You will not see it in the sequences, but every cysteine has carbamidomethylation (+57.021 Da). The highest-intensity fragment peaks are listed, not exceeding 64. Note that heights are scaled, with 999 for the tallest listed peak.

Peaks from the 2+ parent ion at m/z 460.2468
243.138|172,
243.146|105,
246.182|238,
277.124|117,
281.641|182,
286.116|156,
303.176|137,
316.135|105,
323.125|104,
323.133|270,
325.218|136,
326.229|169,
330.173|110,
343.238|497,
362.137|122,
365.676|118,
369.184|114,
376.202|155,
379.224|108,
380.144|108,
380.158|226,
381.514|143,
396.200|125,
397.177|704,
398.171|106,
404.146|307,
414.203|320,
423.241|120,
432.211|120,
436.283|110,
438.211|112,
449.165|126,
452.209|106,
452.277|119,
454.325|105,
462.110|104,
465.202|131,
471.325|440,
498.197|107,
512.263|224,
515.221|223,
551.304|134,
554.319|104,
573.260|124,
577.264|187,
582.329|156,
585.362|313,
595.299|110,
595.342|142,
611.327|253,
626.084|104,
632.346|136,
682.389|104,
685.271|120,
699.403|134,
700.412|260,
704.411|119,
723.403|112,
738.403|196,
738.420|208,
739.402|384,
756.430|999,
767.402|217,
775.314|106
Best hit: YGNNKPVK, probability 99%
Molecular formula: C41H66N12O12
Precursor error: -14.4 ppm
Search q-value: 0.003
Measured neutral mass: 918.479 Da
Residues the ladder does not order: V7-K8
Peak assignments: 246.182 -> y2, 325.218 -> y3-H2O, 343.238 -> y3, 414.203 -> internal-GNNK, 471.325 -> y4, 577.264 -> b5, 585.362 -> y5, 682.389 -> y6-NH3, 699.403 -> y6, 739.402 -> y7-NH3, 756.430 -> y7

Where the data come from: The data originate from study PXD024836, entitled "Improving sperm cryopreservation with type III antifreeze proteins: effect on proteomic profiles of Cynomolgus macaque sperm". Recorded for this sample: organism: Macaca fascicularis; material: sperm. The protein sample was treated with trypsin for digestion. The experiment used timsTOF Pro as its mass spectrometer.